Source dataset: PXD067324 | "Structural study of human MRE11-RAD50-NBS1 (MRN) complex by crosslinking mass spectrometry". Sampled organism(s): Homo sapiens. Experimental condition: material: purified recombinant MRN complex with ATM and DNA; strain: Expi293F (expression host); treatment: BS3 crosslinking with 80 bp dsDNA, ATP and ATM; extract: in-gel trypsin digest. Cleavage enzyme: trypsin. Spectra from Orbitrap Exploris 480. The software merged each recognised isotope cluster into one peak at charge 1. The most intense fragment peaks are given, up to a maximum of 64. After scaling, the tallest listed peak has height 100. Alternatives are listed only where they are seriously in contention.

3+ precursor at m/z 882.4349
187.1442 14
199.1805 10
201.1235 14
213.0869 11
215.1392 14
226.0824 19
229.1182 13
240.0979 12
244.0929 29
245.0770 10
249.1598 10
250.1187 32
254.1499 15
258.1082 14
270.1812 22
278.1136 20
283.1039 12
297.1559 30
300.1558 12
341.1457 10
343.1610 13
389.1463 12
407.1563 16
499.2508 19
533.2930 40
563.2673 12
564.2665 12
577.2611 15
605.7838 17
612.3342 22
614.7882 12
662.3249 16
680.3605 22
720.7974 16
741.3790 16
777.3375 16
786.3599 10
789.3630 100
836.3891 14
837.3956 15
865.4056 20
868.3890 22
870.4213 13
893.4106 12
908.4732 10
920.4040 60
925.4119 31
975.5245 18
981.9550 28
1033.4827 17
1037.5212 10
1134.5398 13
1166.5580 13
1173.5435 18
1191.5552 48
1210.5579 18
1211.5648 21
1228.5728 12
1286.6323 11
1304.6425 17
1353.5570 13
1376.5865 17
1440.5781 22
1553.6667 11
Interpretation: [+27.9949]-LKNDIEEQETLLGTIMPEEESAK
Match confidence: uncertain, 45%
Next best: LK[+27.9949]NDIEEQETLLGTIMPEEESAK [uncertain, 40%]; something else [outside chance, 15%]
Labelled peaks under the best match:
* 187.14 = TL-28 internal
* 201.12 = y(2)-17
* 215.14 = TL internal
* 229.12 = DI internal
* 240.10 = EQ-18 internal
* 258.11 = EQ internal
* 270.18 = b(2)
* 343.16 = NDI internal
* 499.25 = b(4)
* 563.27 = y(5)
* 564.27 = b(9)^2
* 605.78 = b(10)-18^2
* 612.33 = b(5)
* 614.79 = b(10)^2
* 662.32 = b(11)-18^2
* 741.38 = b(6)
* 789.36 = y(7)
* 870.42 = b(7)
* 920.40 = y(8)
* 1033.48 = y(9)
* 1134.54 = y(10)
* 1173.54 = y(11)-18
* 1191.56 = y(11)
* 1210.56 = b(10)-18
* 1211.56 = b(10)-18 isotope
* 1228.57 = b(10)
* 1286.63 = y(12)-18
* 1304.64 = y(12)